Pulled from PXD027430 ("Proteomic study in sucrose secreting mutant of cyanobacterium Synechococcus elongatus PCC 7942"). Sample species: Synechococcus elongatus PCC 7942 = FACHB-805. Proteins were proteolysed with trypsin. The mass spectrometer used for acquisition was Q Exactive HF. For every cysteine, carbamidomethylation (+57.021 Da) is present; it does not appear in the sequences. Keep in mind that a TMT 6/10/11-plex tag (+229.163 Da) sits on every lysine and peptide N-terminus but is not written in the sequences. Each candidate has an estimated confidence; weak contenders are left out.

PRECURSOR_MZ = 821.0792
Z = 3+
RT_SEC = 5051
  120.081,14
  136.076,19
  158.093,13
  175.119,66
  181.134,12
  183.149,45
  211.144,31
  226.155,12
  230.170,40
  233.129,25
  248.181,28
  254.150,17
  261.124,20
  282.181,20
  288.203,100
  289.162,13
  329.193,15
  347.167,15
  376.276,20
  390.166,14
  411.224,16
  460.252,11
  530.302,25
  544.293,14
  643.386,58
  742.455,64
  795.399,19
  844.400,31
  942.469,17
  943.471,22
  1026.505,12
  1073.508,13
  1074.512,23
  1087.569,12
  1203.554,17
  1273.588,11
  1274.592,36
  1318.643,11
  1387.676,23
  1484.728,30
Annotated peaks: y1 = 175.119 | y3 = 347.167 | y4 = 460.252 | y11 = 1318.643 | b3 = 544.293 | b6 = 844.400 | y1-NH3 = 158.093 | b8-H2O = 1026.505 | tag ion = 230.170
Match: NEAGQDLSVTCEVQQLLGDR
Estimated confidence: 0.90
Lower-ranked matches: none in contention
Monoisotopic mass: 2460.2118 Da
Mass error: +1.6 ppm
Backbone bonds with an ion: 6 of 19
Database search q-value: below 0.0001
Protein match: ATP synthase subunit beta (atpD, Q31KS4)
Protein's organism: Synechococcus elongatus
Stretches of unproven order: N1-A3, G4-D6, L7-V9, T10-L16, G18-D19